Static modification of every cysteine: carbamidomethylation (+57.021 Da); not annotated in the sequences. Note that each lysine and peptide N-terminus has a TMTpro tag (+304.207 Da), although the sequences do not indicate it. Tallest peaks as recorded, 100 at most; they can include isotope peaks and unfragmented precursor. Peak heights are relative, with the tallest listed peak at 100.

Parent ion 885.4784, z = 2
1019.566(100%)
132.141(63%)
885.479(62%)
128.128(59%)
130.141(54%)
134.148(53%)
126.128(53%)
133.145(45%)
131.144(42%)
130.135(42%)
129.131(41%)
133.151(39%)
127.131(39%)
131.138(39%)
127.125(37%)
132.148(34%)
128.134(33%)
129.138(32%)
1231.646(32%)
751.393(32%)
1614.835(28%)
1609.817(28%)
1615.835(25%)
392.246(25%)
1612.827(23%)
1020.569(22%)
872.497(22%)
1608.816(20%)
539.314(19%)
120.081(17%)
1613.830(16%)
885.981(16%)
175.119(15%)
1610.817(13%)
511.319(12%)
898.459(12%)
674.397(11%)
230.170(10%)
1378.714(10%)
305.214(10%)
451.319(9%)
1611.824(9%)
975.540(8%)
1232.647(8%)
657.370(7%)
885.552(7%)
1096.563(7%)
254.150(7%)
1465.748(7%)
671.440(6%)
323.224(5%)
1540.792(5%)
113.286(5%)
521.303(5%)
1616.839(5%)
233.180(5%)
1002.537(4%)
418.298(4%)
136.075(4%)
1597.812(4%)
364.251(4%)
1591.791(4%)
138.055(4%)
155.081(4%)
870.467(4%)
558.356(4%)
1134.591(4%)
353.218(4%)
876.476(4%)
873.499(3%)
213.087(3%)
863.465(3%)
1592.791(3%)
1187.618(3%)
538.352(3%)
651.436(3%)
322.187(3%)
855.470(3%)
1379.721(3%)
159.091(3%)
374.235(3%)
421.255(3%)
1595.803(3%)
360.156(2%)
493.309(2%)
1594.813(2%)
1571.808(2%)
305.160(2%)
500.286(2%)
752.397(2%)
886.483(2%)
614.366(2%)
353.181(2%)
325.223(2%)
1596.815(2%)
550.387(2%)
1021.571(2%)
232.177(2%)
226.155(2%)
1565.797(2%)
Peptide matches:
1) SFPDFPTPGVVFR, firm, 99%
Modified residues: only the fixed ones | Calculated mass: 1768.9473 Da | Protein's organism: Homo sapiens | Precursor neutral mass: 1768.942 Da | Stretches of unproven order: P6-T7, P8-V10
Peaks accounted for: 120.08 imm(F), 126.13 tag reporter, 127.13 tag reporter, 127.13 tag reporter, 128.13 tag reporter, 128.13 tag reporter, 129.13 tag reporter, 129.14 tag reporter, 130.14 tag reporter, 130.14 tag reporter, 131.14 tag reporter, 131.14 tag reporter, 132.14 tag reporter, 132.15 tag reporter, 133.15 tag reporter, 133.15 tag reporter, 134.15 tag reporter, 155.08 int. PG, 175.12 y1, 213.09 int. PD, 254.15 int. PGV, 305.16 y2-NH3, 305.21 cleaved tag, 322.19 y2, 353.18 int. PTPG, 353.22 int. PGVV, 360.16 int. FPD, 364.25 a1, 392.25 b1, 421.26 y3, 500.29 int. PGVVF, 511.32 a2, 521.30 b2-H2O, 539.31 b2, 657.37 y6-NH3, 674.40 y6, 751.39 b4, 752.40 b4 isotope, 855.47 y8-NH3, 870.47 a5, 872.50 y8, 873.50 y8 isotope, 876.48 precursor-H2O++, 885.48 precursor++, 885.98 precursor++ isotope, 886.48 precursor++ 2nd isotope, 898.46 b5, 1002.54 y9-NH3, 1019.57 y9, 1020.57 y9 isotope, 1021.57 y9 2nd isotope, 1096.56 b7, 1134.59 y10, 1231.65 y11, 1232.65 y11 isotope, 1378.71 y12, 1379.72 y12 isotope

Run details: Sample origin: Homo sapiens. The enzyme used for digestion was trypsin. The peptide ions were fragmented by HCD; the mass spectrometer was Orbitrap Exploris 480.